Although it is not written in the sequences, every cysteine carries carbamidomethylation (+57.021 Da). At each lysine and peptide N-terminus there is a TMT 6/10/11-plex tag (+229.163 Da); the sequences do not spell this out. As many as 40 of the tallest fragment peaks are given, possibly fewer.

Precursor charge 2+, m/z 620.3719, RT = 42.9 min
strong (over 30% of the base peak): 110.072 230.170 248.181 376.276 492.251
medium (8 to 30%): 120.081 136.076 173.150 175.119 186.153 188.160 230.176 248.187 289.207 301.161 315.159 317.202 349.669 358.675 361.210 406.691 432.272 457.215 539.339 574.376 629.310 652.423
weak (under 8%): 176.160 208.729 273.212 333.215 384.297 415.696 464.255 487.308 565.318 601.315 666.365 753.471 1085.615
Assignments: 376.28 y1, 574.38 y3, 317.20 b1, 565.32 b3, 666.37 b4, 289.21 a1, 120.08 immonium F, 230.17 whole tag
Sequence: SFTTPTK
Est. probability: 90%
Calculated monoisotopic mass: 1238.7276 Da | Error: +1.3 ppm | Backbone bonds with an ion: 4 of 6 | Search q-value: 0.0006 | Measured neutral mass: 1238.729 Da

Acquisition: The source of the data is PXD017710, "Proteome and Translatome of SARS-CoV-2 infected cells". This sample is of Homo sapiens origin. The sample: run type: fraction series; material: cells; fraction: 6. Protein cleavage by trypsin. Acquisition details: instrument Q Exactive HF, fragmentation HCD.